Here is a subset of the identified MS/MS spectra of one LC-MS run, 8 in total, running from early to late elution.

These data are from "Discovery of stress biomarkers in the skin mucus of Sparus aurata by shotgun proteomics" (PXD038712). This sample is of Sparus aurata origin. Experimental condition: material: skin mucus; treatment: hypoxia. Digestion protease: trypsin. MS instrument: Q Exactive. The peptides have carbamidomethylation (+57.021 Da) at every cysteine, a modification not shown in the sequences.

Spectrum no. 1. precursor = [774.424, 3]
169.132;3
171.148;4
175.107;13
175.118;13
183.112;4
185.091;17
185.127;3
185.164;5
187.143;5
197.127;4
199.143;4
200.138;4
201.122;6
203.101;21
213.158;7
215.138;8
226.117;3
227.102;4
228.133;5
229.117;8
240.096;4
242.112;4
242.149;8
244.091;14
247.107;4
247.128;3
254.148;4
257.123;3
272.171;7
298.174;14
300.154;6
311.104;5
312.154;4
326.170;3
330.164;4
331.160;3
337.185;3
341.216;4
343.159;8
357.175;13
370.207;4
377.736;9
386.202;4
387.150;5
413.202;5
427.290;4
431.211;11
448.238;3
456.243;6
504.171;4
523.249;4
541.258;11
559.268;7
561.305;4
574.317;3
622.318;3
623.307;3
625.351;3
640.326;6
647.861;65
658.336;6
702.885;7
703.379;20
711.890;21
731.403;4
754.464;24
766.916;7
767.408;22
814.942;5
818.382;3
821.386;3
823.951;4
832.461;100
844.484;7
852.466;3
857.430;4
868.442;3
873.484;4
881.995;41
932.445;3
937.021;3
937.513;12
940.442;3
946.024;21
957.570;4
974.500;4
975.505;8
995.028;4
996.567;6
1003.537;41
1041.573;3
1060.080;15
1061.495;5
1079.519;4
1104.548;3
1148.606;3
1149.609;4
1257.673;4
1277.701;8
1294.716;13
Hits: {"TTLDQVLQQPGVTADAVGVRPR": "99%"}
Elemental formula: C99H169N31O33
Annotated peaks:
ion	m/z
y16++	832.461
y13++	647.861
y19++	1003.537
y17++	881.995
y7	754.464
y15-NH3++	767.408
y18++	946.024
y14++	711.890
b2	203.101
y14-NH3++	703.379
b2-H2O	185.091
y20++	1060.080
internal-DQ	244.091
b3-H2O	298.174
a2	175.107
y13	1294.716
y1	175.118
internal-LDQ	357.175
y18-NH3++	937.513
b5-H2O	541.258
b4	431.211
y7++	377.736
internal-TL	215.138
internal-LQ	242.149
internal-DQV	343.159
internal-LD	229.117
y14-H2O++	702.885
internal-VL	213.158
y2	272.171
b5	559.268
y15-H2O++	766.916
b6-H2O	640.326
internal-VT	201.122
internal-LDQV	456.243
b6	658.336
internal-VL-CO	185.164
internal-QV	228.133
internal-TL-CO	187.143
b4-H2O	413.202
y19-NH3++	995.028
internal-TLD	330.164
y17-NH3++	873.484
internal-QV-CO	200.138
internal-VT-H2O	183.112
internal-TL-H2O	197.127
internal-TLD-H2O	312.154
y16-NH3++	823.951
internal-QVL	341.216
internal-LQQ	370.207
internal-PGV	254.148
y8-NH3	852.466
internal-QQ	257.123
y10	1041.573
internal-QP	226.117
y18-H2O++	937.021

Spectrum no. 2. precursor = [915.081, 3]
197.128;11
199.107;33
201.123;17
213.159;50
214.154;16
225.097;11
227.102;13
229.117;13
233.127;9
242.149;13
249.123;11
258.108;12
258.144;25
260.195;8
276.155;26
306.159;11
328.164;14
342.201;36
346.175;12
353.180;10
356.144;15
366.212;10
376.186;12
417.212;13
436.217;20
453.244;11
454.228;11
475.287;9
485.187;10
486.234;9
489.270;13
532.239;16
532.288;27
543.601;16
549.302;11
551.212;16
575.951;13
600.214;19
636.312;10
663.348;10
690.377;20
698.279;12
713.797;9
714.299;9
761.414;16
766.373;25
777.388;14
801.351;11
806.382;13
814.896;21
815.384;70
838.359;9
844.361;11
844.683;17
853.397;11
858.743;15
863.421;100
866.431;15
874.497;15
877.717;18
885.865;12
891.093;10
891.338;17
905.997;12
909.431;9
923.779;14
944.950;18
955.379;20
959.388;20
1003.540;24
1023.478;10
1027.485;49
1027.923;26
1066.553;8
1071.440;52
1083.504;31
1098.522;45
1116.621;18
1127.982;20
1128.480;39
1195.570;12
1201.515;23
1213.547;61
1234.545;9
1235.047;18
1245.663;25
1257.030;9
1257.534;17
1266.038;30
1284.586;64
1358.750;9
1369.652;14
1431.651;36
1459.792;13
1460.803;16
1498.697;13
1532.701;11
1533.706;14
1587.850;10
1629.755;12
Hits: {"LVEFLSHFQTDRAEDEQFCDEK": "99%"}
Elemental formula: C119H175N31O42S
Annotated peaks:
ion	m/z
y17++	1071.440
b2	213.159
y18++ M+1	1128.480
b3	342.201
y20++	1266.038
y2	276.155
y16++	1027.923
y2-H2O	258.144
y19++	1201.515
y18++	1127.982
y7	955.379
y15++	959.388
b20++ M+1	1235.047
y20-NH3++	1257.534
y4	551.212
b4	489.270
y5	698.279
y14++	885.865
internal-VEF	376.186
y20+++	844.361
y19+++	801.351
b17++	1023.478
y11++ M+1	714.299
b20++	1234.545
y20-H2O++	1257.030
y11++	713.797
Probably co-isolated: ISPTFADAYSNMGNTLK (2+, m/z 915.45): b2 201.123, y2 260.195, y4 475.287, y6 663.348, y7 777.388, y9 1027.485, y10 1098.522, y11 1213.547, y12 1284.586, y13 1431.651, y14 1532.701, y15 1629.755

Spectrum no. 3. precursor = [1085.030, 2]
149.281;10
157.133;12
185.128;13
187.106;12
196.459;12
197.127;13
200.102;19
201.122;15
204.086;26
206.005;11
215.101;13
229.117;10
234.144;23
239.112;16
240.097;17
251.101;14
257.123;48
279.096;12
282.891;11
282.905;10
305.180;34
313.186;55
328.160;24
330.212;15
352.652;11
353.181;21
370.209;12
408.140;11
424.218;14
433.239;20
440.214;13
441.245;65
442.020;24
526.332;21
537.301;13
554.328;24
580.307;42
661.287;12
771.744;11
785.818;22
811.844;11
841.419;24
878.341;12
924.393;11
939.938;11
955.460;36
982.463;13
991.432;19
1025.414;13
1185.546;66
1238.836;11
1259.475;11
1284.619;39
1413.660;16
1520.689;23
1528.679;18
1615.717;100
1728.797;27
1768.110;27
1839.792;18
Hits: {"LAQQISDEVTENNFFQASK": "99%"}
Elemental formula: C94H145N25O34
Annotated peaks:
ion	m/z
y14	1615.717
y10	1185.546
b4	441.245
b3	313.186
internal-QQ	257.123
y5	580.307
y11	1284.619
y8	955.460
y3	305.180
y15	1728.797
y7	841.419
b5	554.328
internal-AQQ	328.160
y2	234.144
a5	526.332
y4	433.239
internal-AQ	200.102
y13	1528.679
y12	1413.660
internal-IS	201.122
b4-NH3	424.218
b5-NH3	537.301
b2	185.128
a2	157.133
internal-QQI	370.209
internal-EV	229.117

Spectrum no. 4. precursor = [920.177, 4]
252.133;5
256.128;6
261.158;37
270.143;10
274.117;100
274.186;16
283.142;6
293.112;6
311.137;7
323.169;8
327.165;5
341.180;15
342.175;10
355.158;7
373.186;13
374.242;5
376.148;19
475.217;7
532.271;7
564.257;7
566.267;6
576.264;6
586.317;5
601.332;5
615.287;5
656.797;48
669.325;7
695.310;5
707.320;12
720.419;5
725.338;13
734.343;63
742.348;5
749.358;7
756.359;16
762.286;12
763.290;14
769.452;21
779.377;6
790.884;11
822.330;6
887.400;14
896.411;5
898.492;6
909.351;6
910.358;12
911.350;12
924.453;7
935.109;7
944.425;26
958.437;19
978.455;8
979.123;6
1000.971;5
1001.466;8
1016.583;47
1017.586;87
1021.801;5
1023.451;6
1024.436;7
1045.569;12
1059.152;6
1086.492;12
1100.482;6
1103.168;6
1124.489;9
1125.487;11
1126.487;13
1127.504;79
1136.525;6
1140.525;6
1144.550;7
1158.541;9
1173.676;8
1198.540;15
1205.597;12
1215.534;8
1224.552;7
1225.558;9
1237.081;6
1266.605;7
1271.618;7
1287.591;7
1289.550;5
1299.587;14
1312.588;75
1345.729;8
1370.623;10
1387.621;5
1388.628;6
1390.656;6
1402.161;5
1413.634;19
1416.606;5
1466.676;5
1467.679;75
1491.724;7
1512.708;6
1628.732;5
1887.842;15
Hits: {"SWVNQMETQTGEASKLPYDVTPEQAMSHEEVR": "99%"}
Elemental formula: C156H241N43O56S2
Annotated peaks:
ion	m/z
b2	274.117
y11	1312.588
y11++	656.797
y16++	944.425
internal-PYD	376.148
y12	1413.634
y8	958.437
y6	756.359
y2	274.186
y16	1887.842
y7	887.400
b3	373.186
y12++	707.320
y9	1086.492
internal-VNQ	342.175
y10	1215.534
y17++ M+1	1001.466
internal-PEQ	355.158
y4	532.271
internal-PYDV	475.217
y5	669.325
y25+++	935.109
internal-PYDVT	576.264
y13	1512.708
y22++	1237.081
y25++	1402.161
b25-NH3++	1387.621
y27+++	1021.801
b5	615.287
y17++	1000.971
y26++	1466.676

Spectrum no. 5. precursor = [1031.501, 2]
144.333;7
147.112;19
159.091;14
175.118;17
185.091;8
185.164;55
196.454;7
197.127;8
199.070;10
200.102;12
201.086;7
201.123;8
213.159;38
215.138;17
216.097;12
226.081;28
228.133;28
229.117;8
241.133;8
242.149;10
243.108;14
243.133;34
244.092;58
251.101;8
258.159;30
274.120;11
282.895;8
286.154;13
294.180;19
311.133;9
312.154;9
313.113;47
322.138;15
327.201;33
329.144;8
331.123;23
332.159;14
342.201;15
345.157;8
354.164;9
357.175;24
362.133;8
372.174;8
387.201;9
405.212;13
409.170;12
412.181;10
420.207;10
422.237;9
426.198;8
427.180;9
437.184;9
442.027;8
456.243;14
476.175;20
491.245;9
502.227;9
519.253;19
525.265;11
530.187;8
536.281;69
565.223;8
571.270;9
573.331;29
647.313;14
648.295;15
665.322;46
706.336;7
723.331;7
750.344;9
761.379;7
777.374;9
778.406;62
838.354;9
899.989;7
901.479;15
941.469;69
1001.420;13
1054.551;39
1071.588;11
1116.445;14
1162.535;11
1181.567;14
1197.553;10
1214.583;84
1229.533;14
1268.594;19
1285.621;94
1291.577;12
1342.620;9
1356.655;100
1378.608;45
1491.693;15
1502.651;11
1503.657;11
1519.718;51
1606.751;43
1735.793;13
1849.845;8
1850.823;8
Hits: {"VLNESYAACLYLENQFK": "99%"}
Elemental formula: C93H140N22O29S
Annotated peaks:
ion	m/z
y11	1356.655
y10	1285.621
y9	1214.583
y7	941.469
y4	536.281
y6	778.406
internal-NE	244.092
a2	185.164
y12	1519.718
internal-NES-H2O	313.113
y5	665.322
y13	1606.751
y8	1054.551
b2	213.159
internal-LE	243.133
b3	327.201
internal-LN	228.133
internal-NE-H2O	226.081
internal-LNE	357.175
internal-NES	331.123
y2	294.180
y1	147.112
y4-NH3	519.253
y10-NH3	1268.594
internal-LE-CO	215.138
y5-NH3	648.295
internal-SYA	322.138
y5-H2O	647.313
b4	456.243
internal-NQ	243.108
y14	1735.793
y3-NH3	405.212
internal-NE-CO	216.097
b5-H2O	525.265
internal-CL	274.120
y9-NH3	1197.553
y3	422.237
internal-CLY	437.184
b7	777.374
y15	1849.845
internal-ACL	345.157
internal-SY	251.101
b6	706.336
y6-NH3	761.379

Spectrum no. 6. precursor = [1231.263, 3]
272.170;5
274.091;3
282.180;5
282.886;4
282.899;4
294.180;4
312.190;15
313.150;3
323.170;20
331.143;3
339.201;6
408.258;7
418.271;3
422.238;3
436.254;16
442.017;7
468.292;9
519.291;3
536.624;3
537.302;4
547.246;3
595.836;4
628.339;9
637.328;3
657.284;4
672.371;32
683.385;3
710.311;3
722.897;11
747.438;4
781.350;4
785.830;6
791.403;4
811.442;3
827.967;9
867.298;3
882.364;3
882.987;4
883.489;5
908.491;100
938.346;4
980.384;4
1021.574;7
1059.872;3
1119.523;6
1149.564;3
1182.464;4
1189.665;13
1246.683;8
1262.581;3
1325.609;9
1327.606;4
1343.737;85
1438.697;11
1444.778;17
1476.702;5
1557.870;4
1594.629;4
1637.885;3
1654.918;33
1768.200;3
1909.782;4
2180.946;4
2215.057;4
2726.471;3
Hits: {"GSYSYVAAGSSGNDYDLMAQPITPGPAIPGASQPVPR": "90%"}
Elemental formula: C162H247N43O54S
Annotated peaks:
ion	m/z
y9	908.491
y14	1343.737
y17	1654.918
y14++	672.371
internal-PGPA	323.170
y15	1444.778
internal-PGPAI	436.254
internal-PIT	312.190
y12	1189.665
y15++	722.897
y29-NH3++	1438.697
y17++	827.967
y4	468.292
y13	1246.683
y10	1021.574
internal-QPI	339.201
y18-H2O++ M+1	883.489
y2	272.170
internal-PAI	282.180
b8-H2O	781.350
internal-PVP	294.180
b16	1594.629
y16	1557.870
y18-H2O++	882.987
b19	1909.782
b6	657.284
y17-NH3	1637.885
b7-H2O	710.311
y8	811.442
internal-MAQ	331.143
internal-QPVP	422.238
y6	683.385
internal-SQP	313.150

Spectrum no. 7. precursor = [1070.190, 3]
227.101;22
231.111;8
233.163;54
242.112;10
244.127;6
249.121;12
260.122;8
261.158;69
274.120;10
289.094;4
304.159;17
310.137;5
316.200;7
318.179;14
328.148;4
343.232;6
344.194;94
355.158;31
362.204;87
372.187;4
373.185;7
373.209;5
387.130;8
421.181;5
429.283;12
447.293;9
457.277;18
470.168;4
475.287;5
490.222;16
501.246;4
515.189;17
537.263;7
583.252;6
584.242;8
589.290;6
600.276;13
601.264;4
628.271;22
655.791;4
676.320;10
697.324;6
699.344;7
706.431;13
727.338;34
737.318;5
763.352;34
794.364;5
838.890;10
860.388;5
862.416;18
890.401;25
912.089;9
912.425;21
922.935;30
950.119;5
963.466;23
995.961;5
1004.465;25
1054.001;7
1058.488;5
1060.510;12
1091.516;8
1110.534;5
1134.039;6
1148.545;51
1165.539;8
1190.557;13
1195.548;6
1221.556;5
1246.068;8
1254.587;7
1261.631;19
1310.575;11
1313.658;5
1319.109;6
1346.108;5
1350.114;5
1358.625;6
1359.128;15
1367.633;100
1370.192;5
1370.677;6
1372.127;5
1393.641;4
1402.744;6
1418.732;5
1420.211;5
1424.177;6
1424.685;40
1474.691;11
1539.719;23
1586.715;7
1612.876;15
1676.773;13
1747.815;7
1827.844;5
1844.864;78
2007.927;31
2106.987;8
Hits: {"IFTLPEQCLVYPAHDYLGQTVSSVGEER": "99%"}
Elemental formula: C143H218N36O46S
Annotated peaks:
ion	m/z
y24++	1367.633
b3-H2O	344.194
b3	362.204
y17	1844.864
b2	261.158
a2	233.163
y11	1148.545
y13	1424.685
internal-PEQCLV	727.338
y7	763.352
internal-PEQ	355.158
y18	2007.927
y17++	922.935
y18++	1004.465
y14	1539.719
y9	963.466
internal-PEQCL	628.271
internal-PE	227.101
y12	1261.631
b4-H2O	457.277
y8	862.416
y2	304.159
internal-PEQC	515.189
y4	490.222
y24-NH3++	1359.128
y21++	1190.557
y15	1676.773
internal-FT	249.121
y26++	1474.691
internal-CL	274.120
y15++	838.890
y6	676.320
a4	447.293
y19	2106.987
internal-FT-H2O	231.111
y10	1091.516
internal-PAHDY	584.242
y22-NH3++	1246.068
internal-CLV	373.185
y19++	1054.001
y22++	1254.587
y10-H2O++	537.263
y16	1747.815
internal-PAHDYL	697.324
y23++	1319.109
y25++	1424.177
internal-SVG	244.127
y24-H2O++	1358.625
y5	589.290
internal-PAHD	421.181
y20++	1110.534
y18-NH3++	995.961
y17-NH3	1827.844
b4	475.287
internal-QC	289.094
internal-QCLV	501.246

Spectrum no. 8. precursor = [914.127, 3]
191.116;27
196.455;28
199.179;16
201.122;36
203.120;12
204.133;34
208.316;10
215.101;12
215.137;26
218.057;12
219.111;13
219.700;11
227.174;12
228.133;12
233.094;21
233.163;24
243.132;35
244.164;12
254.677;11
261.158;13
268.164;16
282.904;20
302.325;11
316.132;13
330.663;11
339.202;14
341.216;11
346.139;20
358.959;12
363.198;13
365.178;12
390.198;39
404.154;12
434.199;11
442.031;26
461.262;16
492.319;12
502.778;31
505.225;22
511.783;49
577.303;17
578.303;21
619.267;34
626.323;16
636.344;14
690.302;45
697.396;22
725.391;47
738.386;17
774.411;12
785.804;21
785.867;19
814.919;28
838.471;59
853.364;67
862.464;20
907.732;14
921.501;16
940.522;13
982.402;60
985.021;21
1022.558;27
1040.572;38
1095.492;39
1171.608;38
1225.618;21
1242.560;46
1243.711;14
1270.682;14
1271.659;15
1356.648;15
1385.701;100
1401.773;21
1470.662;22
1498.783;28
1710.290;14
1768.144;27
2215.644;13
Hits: {"(+42.01)-ARLDQVITTMVDIFLEYANDGEGK": "90%"}
Elemental formula: C120H190N30O41S
Annotated peaks:
ion	m/z
b12	1385.701
y8	853.364
y9	982.402
b7	838.471
b9-H2O++	511.783
b6	725.391
y11	1242.560
y7	690.302
y10	1095.492
y4	390.198
b10	1171.608
b9	1040.572
internal-LE	243.132
y6	619.267
y2	204.133
b13	1498.783
b14-NH3++	814.919
b9-H2O	1022.558
internal-IT	215.137
internal-IF-CO	233.163
y13	1470.662
a6	697.396
y5	505.225
internal-TM	233.094
internal-MVD	346.139
b10-H2O++	577.303
b8-H2O++	461.262
b5	626.323
b8-H2O	921.501
b11	1270.682
b6++	363.198
internal-IF	261.158
internal-QV	228.133
internal-VD	215.101
internal-QVI	341.216